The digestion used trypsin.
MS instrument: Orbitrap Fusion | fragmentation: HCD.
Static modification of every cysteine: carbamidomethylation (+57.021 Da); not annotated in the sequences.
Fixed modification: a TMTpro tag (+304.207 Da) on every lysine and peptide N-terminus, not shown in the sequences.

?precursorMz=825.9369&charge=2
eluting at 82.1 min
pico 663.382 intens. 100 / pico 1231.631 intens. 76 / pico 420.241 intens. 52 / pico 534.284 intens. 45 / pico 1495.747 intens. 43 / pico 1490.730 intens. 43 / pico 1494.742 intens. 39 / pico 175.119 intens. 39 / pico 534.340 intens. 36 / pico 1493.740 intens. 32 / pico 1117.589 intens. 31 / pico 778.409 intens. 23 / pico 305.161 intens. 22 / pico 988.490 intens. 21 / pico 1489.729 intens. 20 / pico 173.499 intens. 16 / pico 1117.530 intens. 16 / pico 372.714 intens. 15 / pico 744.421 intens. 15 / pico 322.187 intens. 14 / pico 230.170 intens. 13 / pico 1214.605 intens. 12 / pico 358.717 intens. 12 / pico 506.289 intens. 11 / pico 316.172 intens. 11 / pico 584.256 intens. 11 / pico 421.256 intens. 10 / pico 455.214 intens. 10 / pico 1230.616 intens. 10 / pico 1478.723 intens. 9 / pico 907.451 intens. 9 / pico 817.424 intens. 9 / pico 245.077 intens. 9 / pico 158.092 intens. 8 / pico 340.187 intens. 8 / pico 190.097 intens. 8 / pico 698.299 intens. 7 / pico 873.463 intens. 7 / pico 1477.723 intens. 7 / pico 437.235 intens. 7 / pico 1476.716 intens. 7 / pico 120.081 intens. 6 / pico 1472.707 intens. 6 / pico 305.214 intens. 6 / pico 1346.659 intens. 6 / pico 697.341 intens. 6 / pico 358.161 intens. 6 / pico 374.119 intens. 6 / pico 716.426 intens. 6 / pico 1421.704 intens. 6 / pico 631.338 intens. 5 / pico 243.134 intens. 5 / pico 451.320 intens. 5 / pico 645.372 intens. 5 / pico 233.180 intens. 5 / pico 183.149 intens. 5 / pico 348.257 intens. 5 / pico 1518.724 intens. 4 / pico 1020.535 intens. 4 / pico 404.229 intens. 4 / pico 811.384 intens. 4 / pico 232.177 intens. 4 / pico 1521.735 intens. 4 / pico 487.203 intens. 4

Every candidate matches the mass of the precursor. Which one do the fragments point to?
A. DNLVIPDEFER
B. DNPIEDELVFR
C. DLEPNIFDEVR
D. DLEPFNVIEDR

B, sequence DNPIEDELVFR. Matched b and y ion counts: 5 for A, 18 for B, 5 for C and 6 for D.

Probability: 99%
Peak annotations: 120.08 -> imm. F, 158.09 -> y1-NH3, 175.12 -> y1, 243.13 -> IE internal, 245.08 -> ED internal, 305.16 -> y2-NH3, 305.21 -> cleaved tag, 322.19 -> y2, 340.19 -> PIE internal, 358.16 -> IED internal, 374.12 -> EDE internal, 404.23 -> y3-NH3, 420.24 -> b1, 421.26 -> y3, 455.21 -> PIED internal, 487.20 -> IEDE internal, 506.29 -> a2, 534.28 -> b2, 534.34 -> y4, 584.26 -> PIEDE internal, 631.34 -> b3, 645.37 -> y5-H2O, 663.38 -> y5, 697.34 -> PIEDEL internal, 716.43 -> a4, 744.42 -> b4, 778.41 -> y6, 817.42 -> precursor-NH3++, 873.46 -> b5, 907.45 -> y7, 988.49 -> b6, 1020.54 -> y8, 1117.53 -> b7, 1117.59 -> y9, 1214.61 -> y10-NH3, 1230.62 -> b8, 1231.63 -> y10